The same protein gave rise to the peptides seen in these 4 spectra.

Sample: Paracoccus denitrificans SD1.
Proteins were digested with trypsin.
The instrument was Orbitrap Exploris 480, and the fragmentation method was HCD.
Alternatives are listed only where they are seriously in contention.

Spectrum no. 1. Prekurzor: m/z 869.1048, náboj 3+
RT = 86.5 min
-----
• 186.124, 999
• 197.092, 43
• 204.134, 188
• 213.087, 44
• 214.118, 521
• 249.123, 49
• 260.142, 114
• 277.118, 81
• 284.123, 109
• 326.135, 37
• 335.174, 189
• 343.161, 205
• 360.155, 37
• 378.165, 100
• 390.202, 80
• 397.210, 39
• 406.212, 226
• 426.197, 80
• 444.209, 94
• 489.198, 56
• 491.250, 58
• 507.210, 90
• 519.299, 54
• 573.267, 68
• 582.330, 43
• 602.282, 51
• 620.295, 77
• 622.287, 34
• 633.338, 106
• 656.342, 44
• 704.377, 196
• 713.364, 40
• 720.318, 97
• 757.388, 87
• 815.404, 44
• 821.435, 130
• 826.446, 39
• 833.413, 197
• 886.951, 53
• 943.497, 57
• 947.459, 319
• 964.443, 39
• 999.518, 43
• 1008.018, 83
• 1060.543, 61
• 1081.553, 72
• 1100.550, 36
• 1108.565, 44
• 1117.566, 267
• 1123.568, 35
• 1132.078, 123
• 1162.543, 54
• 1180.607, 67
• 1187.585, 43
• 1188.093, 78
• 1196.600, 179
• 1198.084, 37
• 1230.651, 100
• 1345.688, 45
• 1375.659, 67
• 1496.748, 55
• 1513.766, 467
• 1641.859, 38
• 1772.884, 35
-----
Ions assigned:
  204.134 y2
  335.174 y3
  406.212 y4
  519.299 y5
  633.338 y6
  704.377 y7
  947.459 y9
  1060.543 y10
  1117.566 y11
  1230.651 y12
  1345.688 y13
  1513.766 y15
  757.388 y15^2+
  1641.859 y16
  821.435 y16^2+
  943.497 y18^2+
  1008.018 y19^2+
  1081.553 y20^2+
  1132.078 y21^2+
  1196.600 y22^2+
  214.118 b2
  343.161 b3
  444.209 b4
  720.318 b6
  964.443 b8
  1375.659 b12
  1772.884 b16
  886.951 b16^2+
  1100.550 b20^2+
  1496.748 y15-NH3
  1123.568 y21-NH3^2+
  1187.585 y22-H2O^2+
  1188.093 y22-NH3^2+
  197.092 b2-NH3
  326.135 b3-NH3
  426.197 b4-H2O
  573.267 b5-H2O
  186.124 a2
  249.123 int TF
  260.142 int MK
  277.118 int FE
  284.123 int PAD
  360.155 int ETF-H2O
  378.165 int ETF
  390.202 int FEI
  397.210 int PADI
  491.250 int TFEI
  507.210 int ETFE
Potential peptides:
* NVETFEIMKPADIGLNEANIAMGK, 0.99

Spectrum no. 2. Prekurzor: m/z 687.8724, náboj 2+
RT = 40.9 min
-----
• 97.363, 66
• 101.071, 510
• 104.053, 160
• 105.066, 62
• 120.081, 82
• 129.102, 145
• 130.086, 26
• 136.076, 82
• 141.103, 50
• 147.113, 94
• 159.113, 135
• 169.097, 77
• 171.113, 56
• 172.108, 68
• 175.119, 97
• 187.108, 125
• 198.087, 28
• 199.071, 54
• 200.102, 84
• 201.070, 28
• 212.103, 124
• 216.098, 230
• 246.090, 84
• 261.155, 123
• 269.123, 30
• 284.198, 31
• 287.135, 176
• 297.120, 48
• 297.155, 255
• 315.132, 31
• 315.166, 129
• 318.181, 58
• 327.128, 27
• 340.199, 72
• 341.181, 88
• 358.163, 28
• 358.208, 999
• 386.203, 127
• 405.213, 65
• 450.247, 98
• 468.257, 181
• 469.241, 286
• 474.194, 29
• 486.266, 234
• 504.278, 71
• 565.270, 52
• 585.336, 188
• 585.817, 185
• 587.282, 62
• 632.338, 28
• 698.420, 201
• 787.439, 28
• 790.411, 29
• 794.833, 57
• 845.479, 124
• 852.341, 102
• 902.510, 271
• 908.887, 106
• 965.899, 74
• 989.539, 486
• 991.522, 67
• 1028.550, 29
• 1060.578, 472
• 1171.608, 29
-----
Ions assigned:
  147.113 y1
  261.155 y2
  358.208 y3
  486.266 y4
  585.336 y5
  698.420 y6
  902.510 y8
  989.539 y9
  1060.578 y10
  187.108 b2
  315.166 b3
  386.203 b4
  790.411 b8
  129.102 y1-H2O
  130.086 y1-NH3
  340.199 y3-H2O
  341.181 y3-NH3
  468.257 y4-H2O
  469.241 y4-NH3
  1171.608 y11-NH3
  585.817 y11-H2O^2+
  169.097 b2-H2O
  297.155 b3-H2O
  159.113 a2
  172.108 int QA-CO
  198.087 int SQ-H2O
  200.102 int QA
  212.103 int PN
  216.098 int SQ
  269.123 int SQA-H2O
  287.135 int SQA
  318.181 int GFL
  405.213 int SGFL
  101.071 imm Q
  120.081 imm F
Potential peptides:
* VSQASGFLVQPNK, 0.99

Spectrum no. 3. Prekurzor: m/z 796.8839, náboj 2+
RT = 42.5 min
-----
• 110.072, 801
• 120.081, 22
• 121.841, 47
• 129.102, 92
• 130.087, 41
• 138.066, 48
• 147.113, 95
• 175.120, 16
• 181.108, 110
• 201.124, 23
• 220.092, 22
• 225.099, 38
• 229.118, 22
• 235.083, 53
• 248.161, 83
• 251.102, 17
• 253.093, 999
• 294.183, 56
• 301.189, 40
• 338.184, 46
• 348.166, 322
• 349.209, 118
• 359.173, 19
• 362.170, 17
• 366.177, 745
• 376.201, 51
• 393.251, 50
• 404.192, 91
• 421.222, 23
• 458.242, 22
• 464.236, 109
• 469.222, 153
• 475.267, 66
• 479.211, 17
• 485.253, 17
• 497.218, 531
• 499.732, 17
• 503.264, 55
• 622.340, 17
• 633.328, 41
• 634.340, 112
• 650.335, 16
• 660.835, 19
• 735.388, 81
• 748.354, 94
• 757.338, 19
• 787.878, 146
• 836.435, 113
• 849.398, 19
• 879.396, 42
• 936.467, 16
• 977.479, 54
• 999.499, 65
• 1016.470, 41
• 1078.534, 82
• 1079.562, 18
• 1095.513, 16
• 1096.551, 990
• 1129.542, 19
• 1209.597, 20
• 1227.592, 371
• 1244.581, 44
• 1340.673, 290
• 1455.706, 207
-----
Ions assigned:
  147.113 y1
  248.161 y2
  349.209 y3
  464.236 y4
  634.340 y6
  735.388 y7
  836.435 y8
  999.499 y9
  1096.551 y10
  1227.592 y11
  1340.673 y12
  1455.706 y13
  253.093 b2
  366.177 b3
  497.218 b4
  757.338 b6
  1129.542 b10
  129.102 y1-H2O
  130.087 y1-NH3
  1078.534 y10-H2O
  235.083 b2-H2O
  348.166 b3-H2O
  479.211 b4-H2O
  225.099 a2
  338.184 a3
  469.222 a4
  787.878 precursor-H2O^2+
  201.124 int DI-CO
  229.118 int DI
  362.170 int PYT
  633.328 int PYTTGI
  110.072 imm H
Potential peptides:
* HDIMPYTTGIDTTK, 0.99

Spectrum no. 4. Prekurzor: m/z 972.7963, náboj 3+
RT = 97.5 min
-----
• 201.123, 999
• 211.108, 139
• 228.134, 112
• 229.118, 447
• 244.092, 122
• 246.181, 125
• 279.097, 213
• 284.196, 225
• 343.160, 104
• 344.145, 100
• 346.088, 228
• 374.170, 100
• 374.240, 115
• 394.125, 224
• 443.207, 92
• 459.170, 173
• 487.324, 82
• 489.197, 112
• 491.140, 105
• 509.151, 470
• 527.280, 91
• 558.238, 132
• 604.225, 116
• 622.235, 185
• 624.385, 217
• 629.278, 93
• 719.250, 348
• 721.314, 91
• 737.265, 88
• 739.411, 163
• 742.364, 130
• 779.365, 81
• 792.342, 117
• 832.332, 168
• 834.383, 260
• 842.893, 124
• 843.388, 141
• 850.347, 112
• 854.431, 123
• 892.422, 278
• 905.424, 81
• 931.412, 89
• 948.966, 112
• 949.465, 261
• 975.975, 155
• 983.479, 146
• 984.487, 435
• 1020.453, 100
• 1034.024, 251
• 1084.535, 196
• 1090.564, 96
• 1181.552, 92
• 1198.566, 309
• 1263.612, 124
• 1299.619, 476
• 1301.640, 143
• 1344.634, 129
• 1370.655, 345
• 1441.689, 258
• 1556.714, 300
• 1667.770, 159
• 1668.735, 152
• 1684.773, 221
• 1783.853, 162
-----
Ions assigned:
  246.181 y2
  374.240 y3
  487.324 y4
  624.385 y5
  739.411 y6
  854.431 y7
  983.479 y8
  1084.535 y9
  1198.566 y10
  1299.619 y11
  1370.655 y12
  1441.689 y13
  1556.714 y14
  1684.773 y15
  842.893 y15^2+
  1783.853 y16
  892.422 y16^2+
  948.966 y17^2+
  984.487 y18^2+
  1034.024 y19^2+
  1090.564 y20^2+
  1344.634 y24^2+
  229.118 b2
  622.235 b5
  737.265 b6
  850.347 b7
  1020.453 b9
  1181.552 y10-NH3
  834.383 y15-NH3^2+
  975.975 y18-NH3^2+
  211.108 b2-H2O
  374.170 b3-H2O
  489.197 b4-H2O
  604.225 b5-H2O
  719.250 b6-H2O
  832.332 b7-H2O
  931.412 b8-H2O
  201.123 a2
  228.134 int VQ
  244.092 int QD
  279.097 int YD
  284.196 int LVA
  343.160 int VQD
  344.145 int DDL
  346.088 int DDD
  394.125 int YDD
  459.170 int DDDL
  509.151 int YDDD
  843.388 y15^2+ isotope
Potential peptides:
* EVYDDDLVALVQDAATNTEDDHLQVK, 0.99

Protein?
2-isopropylmalate synthase (leuA, A1B9A2).

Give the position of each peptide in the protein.
HDIMPYTTGIDTTK (253-266), VSQASGFLVQPNK (274-286), NVETFEIMKPADIGLNEANIAMGK (308-331), EVYDDDLVALVQDAATNTEDDHLQVK (370-395).

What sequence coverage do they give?
The peptides include 77 of the 520 residues of the protein (15%).